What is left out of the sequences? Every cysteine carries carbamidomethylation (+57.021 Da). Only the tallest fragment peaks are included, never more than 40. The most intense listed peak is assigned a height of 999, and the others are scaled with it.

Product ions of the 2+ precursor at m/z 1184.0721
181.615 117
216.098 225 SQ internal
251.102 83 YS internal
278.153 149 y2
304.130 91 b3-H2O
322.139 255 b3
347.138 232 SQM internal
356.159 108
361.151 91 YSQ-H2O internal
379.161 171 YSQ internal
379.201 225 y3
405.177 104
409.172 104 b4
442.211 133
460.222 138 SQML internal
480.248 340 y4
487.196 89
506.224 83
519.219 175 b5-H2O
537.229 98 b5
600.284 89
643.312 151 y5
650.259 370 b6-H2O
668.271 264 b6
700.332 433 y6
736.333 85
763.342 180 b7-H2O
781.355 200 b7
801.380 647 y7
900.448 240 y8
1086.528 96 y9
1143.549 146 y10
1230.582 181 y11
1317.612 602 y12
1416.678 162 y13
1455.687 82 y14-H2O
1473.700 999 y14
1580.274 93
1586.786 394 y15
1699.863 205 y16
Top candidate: SAYSQMLIGVSSGWVTGYTTMK, confident
Modified residues: none
Chemical formula: C105H163N25O33S2
Precursor mass error: +0.4 ppm
Share of listed intensity explained: 90%
Cleavages seen: 18 of 21
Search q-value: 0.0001
Source protein: RE45833p (Fundc1, Q9VL16)
Protein positions: 19-40
Organism: Drosophila melanogaster

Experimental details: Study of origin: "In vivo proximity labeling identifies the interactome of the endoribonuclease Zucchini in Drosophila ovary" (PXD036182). Sample from Drosophila melanogaster. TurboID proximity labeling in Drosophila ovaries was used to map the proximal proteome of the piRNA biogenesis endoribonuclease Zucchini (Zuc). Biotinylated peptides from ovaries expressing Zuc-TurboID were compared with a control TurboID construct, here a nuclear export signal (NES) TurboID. Conditions of this sample: material: ovary; genotype: transgenic Zucchini-TurboID; treatment: bait: Zucchini-TurboID; extract: streptavidin-enriched biotinylated peptides. The proteins had been digested by trypsin. Instrument and fragmentation method: Orbitrap Eclipse, HCD.